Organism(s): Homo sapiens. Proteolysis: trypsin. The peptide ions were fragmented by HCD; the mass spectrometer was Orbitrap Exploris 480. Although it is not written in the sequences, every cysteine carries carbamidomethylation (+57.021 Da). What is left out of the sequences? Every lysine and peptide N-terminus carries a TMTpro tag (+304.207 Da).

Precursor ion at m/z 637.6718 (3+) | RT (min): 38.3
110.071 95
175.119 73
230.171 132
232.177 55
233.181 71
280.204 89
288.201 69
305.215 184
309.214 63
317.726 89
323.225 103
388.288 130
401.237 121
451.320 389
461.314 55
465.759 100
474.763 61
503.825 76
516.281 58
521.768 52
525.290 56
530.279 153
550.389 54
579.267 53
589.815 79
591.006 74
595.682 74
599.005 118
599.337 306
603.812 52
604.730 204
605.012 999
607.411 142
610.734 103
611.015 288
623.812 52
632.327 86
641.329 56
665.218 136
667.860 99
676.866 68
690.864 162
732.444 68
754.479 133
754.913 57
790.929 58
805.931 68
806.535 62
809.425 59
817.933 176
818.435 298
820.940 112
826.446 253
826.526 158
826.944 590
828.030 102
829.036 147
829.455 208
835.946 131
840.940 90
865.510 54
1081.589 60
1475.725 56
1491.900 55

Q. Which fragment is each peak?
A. y1 +K 451.320, y2 +V 550.389, y3 +G 607.411, y4 +F 754.479, b1 +R 461.314, b2++ +R 309.214, b3 +D 732.444, b6++ +S[Phospho]EE 579.267, y5-H2O 865.510, y7-H3PO4 1081.589, y9-H3PO4++ 676.866, b4-H3PO4++ 401.237, b5-H3PO4++ 465.759, b6-H3PO4++ 530.279, b7-H3PO4++ 603.812, b8-H3PO4++ 632.327, precursor-H3PO4+++ 605.012, tag ion 305.215

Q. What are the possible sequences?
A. {"RRDS[Phospho]EEFGVK": "99%"}

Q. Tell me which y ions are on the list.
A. y1, y2, y3 and y4.

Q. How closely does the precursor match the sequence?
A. The calculated m/z equals 637.6709; accordingly, the error equals +1.4 ppm.